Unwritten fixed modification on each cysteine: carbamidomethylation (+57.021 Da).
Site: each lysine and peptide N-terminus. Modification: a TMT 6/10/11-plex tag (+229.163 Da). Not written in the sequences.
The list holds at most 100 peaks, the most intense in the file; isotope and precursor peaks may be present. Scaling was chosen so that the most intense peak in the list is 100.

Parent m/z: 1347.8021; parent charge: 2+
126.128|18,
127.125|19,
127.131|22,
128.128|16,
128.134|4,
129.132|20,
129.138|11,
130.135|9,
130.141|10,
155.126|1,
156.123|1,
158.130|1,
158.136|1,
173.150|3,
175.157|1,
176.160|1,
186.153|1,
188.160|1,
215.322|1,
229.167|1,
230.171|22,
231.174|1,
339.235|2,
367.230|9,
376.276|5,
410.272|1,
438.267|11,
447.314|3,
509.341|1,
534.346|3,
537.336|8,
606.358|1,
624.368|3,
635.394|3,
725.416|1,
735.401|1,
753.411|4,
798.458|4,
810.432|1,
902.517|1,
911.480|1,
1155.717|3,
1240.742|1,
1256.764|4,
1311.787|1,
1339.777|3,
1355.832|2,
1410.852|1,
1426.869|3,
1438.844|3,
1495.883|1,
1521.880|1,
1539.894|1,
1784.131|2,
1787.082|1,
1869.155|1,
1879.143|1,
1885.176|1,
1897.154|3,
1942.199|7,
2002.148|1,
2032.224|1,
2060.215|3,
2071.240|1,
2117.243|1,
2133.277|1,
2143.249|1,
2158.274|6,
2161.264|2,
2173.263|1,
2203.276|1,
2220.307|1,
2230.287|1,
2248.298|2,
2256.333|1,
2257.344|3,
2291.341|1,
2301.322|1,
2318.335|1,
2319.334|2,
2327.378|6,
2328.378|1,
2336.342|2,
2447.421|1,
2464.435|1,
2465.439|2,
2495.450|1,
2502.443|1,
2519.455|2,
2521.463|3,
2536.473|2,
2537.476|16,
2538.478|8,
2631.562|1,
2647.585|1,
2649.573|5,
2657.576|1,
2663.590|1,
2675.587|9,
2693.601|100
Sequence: HAVSEGTKAVTKYTSAK
Posterior probability: 0.99
Theoretical neutral mass: 2693.5887 Da
Precursor neutral mass: 2693.590 Da
Residues whose order the peaks leave open: none
Peak labels:
reporter ion: 126.128
reporter ion: 127.125
reporter ion: 127.131
reporter ion: 128.128
reporter ion: 128.134
reporter ion: 129.132
reporter ion: 129.138
reporter ion: 130.135
reporter ion: 130.141
tag ion: 230.171
tag ion iso1: 231.174
a1: 339.235
b1: 367.230
y1: 376.276
a2: 410.272
b2: 438.267
y2: 447.314
a3: 509.341
y3: 534.346
b3: 537.336
b4-18: 606.358
b4: 624.368
y4: 635.394
a5: 725.416
b5-18: 735.401
b5: 753.411
y5: 798.458
b6: 810.432
b7: 911.480
y6: 1155.717
y7: 1256.764
a9: 1311.787
b9: 1339.777
y8: 1355.832
a10: 1410.852
y9: 1426.869
b10: 1438.844
b11-18: 1521.880
b11: 1539.894
y10: 1784.131
a12: 1869.155
b12-18: 1879.143
y11: 1885.176
b12: 1897.154
y12: 1942.199
a13: 2032.224
b13: 2060.215
y13: 2071.240
a14: 2133.277
b14-18: 2143.249
y14: 2158.274
b14: 2161.264
a15: 2220.307
b15-18: 2230.287
b15: 2248.298
y15: 2257.344
a16: 2291.341
b16-18: 2301.322
b16: 2319.334

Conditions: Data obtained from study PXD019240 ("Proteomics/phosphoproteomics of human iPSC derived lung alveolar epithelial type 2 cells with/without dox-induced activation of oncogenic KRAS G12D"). Sample organism: Homo sapiens. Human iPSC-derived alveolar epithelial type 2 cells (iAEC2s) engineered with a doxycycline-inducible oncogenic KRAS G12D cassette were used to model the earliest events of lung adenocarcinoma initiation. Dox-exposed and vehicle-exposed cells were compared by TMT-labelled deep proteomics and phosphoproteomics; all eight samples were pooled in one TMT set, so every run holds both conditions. Experimental condition: strain: iPSC line with NKX2-1 GFP and SFTPC tdTomato reporters; material: iPSC-derived alveolar epithelial type 2 cells; genotype: doxycycline-inducible KRAS G12D in AAVS1; extract: whole proteome; tmt mix: doxycycline vs vehicle. The protease here was trypsin. The data come from Q Exactive HF-X. Multiply charged fragments may be listed at their singly charged m/z, since the data were charge-deconvoluted.